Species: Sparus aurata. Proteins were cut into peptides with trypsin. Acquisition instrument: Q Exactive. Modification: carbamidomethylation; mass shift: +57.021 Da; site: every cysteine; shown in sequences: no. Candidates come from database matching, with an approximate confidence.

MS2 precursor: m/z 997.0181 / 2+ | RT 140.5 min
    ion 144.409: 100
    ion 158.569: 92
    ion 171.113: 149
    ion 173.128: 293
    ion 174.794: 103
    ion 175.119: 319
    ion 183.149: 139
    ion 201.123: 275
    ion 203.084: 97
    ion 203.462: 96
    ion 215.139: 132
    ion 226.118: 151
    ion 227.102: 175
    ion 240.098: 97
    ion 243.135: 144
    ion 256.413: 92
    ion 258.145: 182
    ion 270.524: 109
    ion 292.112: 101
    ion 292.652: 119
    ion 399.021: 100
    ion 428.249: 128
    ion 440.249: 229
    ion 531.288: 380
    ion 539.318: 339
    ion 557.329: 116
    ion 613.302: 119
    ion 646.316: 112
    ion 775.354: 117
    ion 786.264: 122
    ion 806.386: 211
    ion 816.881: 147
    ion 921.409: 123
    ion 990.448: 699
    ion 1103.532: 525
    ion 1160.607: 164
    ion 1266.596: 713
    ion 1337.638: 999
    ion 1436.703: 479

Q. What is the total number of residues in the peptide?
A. 18 residues long.

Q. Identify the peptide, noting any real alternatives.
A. {"TVVSGLVAYISQEDLQDR": "99%"}

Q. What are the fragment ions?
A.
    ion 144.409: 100 [unassigned]
    ion 158.569: 92 [unassigned]
    ion 171.113: 149 [int GL]
    ion 173.128: 293 [a2]
    ion 174.794: 103 [unassigned]
    ion 175.119: 319 [y1]
    ion 183.149: 139 [unassigned]
    ion 201.123: 275 [b2]
    ion 203.084: 97 [unassigned]
    ion 203.462: 96 [unassigned]
    ion 215.139: 132 [unassigned]
    ion 226.118: 151 [unassigned]
    ion 227.102: 175 [unassigned]
    ion 240.098: 97 [unassigned]
    ion 243.135: 144 [unassigned]
    ion 256.413: 92 [unassigned]
    ion 258.145: 182 [int SGL]
    ion 270.524: 109 [unassigned]
    ion 292.112: 101 [unassigned]
    ion 292.652: 119 [unassigned]
    ion 399.021: 100 [unassigned]
    ion 428.249: 128 [unassigned]
    ion 440.249: 229 [unassigned]
    ion 531.288: 380 [y4]
    ion 539.318: 339 [b6-18]
    ion 557.329: 116 [b6]
    ion 613.302: 119 [unassigned]
    ion 646.316: 112 [y5]
    ion 775.354: 117 [y6]
    ion 786.264: 122 [unassigned]
    ion 806.386: 211 [unassigned]
    ion 816.881: 147 [unassigned]
    ion 921.409: 123 [unassigned]
    ion 990.448: 699 [y8]
    ion 1103.532: 525 [y9]
    ion 1160.607: 164 [unassigned]
    ion 1266.596: 713 [y10]
    ion 1337.638: 999 [y11]
    ion 1436.703: 479 [y12]